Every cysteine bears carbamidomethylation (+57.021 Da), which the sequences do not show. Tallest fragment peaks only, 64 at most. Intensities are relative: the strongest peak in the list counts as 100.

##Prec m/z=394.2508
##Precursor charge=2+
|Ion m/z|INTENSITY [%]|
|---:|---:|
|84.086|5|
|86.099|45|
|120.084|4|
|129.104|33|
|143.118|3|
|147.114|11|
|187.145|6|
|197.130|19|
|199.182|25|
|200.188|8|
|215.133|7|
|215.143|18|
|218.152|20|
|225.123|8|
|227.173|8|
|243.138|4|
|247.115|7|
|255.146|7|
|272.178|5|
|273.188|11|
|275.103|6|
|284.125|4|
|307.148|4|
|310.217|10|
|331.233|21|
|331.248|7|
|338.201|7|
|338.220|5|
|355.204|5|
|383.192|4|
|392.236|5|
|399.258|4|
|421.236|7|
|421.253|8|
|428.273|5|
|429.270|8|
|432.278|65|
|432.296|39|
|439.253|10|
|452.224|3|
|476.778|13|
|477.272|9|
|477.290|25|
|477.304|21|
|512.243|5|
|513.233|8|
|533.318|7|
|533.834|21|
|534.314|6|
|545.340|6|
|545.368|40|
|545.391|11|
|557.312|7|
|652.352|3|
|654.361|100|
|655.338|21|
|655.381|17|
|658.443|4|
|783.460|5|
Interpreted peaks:
- 147.114: y1+ +K
- 218.152: y2+ +A
- 331.233: y3+ +L
- 432.278: y4+ +T
- 545.368: y5+ +I
- 273.188: y5++
- 658.443: y6+ +L
- 243.138: b2+ +EL
- 129.104: y1-H2O+
- 225.123: b2-H2O+
- 338.201: b3-H2O+
- 439.253: b4-H2O+
- 86.099: immonium L/I
Call: ELITLAK
Confidence: 0.99
Formula: C36H66N8O11; Mass error: +2.5 ppm; Matched intensity: 34%; Backbone bonds with an ion: 6 of 6; From protein: Uridine 5'-monophosphate synthase (UMPS, P11172); Precursor neutral mass: 786.487 Da

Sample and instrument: Taxon: Homo sapiens. Enzyme used for proteolysis: trypsin. The peptides were measured on TripleTOF 5600.